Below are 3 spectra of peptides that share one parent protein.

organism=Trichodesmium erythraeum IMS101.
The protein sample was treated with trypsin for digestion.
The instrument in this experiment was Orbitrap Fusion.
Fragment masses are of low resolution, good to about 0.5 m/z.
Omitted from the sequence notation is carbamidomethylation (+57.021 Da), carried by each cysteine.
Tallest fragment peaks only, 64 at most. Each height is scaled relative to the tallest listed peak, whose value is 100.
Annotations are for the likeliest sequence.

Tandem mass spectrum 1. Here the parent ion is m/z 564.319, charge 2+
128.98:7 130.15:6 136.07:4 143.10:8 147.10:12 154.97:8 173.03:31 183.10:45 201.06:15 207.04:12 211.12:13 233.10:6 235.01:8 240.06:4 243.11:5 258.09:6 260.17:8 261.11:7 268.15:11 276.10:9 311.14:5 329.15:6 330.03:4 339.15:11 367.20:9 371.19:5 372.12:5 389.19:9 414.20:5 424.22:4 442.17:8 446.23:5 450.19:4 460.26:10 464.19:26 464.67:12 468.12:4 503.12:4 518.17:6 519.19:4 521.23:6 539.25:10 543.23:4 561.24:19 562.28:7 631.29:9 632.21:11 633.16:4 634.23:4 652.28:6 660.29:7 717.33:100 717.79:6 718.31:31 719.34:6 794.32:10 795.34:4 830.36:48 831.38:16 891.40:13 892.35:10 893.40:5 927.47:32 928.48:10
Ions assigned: y1 147.10; y2 276.10; y3 389.19; y4 460.26; y5 561.24; y6 660.29; y7 717.33; y8 830.36; y9 927.47; y9++ 464.19; b2 201.06; b5 468.12; y1-H2O 128.98; y2-H2O 258.09; y3-H2O 371.19; y4-H2O 442.17; y5-H2O 543.23; b2-H2O 183.10; b5-H2O 450.19; a2 173.03; a6 539.25; y5 iso1 562.28; y8 iso1 831.38; y9 iso1 928.48
Best match: AEPLGVTALEK
How sure: almost certain, 99%
Next best: none in contention

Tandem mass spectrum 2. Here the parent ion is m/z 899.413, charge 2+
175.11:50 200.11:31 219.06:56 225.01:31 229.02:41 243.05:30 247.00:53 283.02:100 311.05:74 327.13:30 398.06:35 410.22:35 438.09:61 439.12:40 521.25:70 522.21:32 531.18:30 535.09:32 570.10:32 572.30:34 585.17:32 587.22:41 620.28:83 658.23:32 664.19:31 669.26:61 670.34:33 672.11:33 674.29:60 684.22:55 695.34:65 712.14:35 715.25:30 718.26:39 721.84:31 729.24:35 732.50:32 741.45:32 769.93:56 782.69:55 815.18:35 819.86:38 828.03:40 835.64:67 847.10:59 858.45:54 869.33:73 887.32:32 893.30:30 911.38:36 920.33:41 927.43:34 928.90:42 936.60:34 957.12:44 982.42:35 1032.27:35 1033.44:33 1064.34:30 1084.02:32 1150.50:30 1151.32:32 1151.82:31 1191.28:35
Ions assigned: y4 438.09; y5 585.17; y6 684.22; y8 911.38; b2 311.05; b3 398.06; b7 887.32; a2 283.02
Best match: M[Oxidation]YSFDNLNLVM[Oxidation]FSGK
How sure: almost certain, 99%
Next best: none in contention

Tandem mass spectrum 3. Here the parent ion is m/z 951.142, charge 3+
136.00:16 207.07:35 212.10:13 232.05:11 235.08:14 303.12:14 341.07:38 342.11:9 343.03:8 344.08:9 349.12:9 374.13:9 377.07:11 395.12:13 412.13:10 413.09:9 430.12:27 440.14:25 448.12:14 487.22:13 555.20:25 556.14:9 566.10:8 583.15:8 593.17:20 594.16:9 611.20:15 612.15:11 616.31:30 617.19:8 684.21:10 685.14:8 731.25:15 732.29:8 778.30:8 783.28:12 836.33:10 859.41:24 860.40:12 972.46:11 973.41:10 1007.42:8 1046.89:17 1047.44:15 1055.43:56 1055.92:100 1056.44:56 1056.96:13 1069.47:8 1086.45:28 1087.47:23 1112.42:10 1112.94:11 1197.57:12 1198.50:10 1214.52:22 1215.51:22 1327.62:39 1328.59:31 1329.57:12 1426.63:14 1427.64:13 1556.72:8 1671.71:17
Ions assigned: y2 232.05; y3 303.12; y4 374.13; y5 487.22; y6 616.31; y7 731.25; y8 859.41; y8++ 430.12; y9 972.46; y10 1086.45; y11 1214.52; y12 1327.62; y13 1426.63; y14++ 778.30; y15++ 836.33; y18++ 1007.42; y19++ 1055.92; y20++ 1112.42; b2 235.08; y10-NH3 1069.47; y11-NH3 1197.57; b5-H2O 448.12; b6-H2O 611.20; a2 207.07; imm Y 136.00; y6 iso1 617.19; y7 iso1 732.29; y8 iso1 860.40; y10 iso1 1087.47; y11-NH3 iso1 1198.50; y12 iso1 1328.59; y13 iso1 1427.64
Best match: SFSGSYIPNEVDEVLQNLKDELAAGR
How sure: almost certain, 99%
Next best: none in contention

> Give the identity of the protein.
Arsenite-activated ATPase ArsA (Tery_2327, Q112M5).

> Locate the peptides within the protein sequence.
MYSFDNLNLVMFSGK (1-15), SFSGSYIPNEVDEVLQNLKDELAAGR (181-206), AEPLGVTALEK (291-301).

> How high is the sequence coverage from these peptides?
Coverage: 52 of 626 residues, 8%.